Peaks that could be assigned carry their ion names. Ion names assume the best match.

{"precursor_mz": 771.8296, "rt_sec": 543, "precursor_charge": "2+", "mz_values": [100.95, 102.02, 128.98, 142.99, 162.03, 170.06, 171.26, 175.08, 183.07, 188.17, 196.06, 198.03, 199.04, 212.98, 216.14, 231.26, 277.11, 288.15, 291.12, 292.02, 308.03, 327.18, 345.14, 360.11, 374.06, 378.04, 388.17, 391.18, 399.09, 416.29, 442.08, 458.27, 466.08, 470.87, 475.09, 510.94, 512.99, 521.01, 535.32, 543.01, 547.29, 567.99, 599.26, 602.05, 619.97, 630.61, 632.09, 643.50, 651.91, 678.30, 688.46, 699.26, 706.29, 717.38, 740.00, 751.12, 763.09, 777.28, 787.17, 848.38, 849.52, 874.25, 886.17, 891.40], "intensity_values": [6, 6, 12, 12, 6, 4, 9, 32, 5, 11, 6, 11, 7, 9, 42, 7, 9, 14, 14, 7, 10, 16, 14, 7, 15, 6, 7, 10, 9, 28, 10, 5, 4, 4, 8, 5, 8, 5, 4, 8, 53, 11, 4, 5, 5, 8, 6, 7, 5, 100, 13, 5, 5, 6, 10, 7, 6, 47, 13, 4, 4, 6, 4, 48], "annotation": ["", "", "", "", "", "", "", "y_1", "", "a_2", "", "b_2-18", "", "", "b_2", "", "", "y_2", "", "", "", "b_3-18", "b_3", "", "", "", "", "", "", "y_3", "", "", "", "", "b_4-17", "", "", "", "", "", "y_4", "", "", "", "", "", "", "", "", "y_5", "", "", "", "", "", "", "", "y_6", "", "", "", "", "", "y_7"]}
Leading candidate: NTEM(ox)C(cam)NVMMQLR
Confidence in the match: almost certain
Precursor mass error: -0.8 ppm; Explained intensity: 53%; Observed mass: 1541.645 Da; Order not fixed by the main ion series: N1-T2, M4-C5

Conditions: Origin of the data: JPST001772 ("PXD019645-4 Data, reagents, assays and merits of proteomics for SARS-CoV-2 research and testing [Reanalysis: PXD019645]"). Protease for the digest: trypsin. What were the spectra measured on? Orbitrap Fusion Lumos. Fragment m/z values are accurate only to about 0.5.